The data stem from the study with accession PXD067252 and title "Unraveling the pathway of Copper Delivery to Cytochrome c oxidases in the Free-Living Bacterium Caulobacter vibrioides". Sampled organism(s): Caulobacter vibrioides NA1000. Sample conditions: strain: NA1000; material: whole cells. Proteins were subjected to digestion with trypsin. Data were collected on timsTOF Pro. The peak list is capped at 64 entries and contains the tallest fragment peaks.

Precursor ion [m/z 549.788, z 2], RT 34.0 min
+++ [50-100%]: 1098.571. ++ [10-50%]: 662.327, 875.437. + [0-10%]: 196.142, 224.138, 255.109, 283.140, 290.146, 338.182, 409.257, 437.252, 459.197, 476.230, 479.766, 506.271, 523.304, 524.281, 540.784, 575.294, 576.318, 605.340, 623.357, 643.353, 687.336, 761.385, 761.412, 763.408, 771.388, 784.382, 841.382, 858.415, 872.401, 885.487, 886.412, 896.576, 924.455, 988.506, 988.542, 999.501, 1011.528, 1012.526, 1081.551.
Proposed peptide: not identified
Neutral mass: 1097.561 Da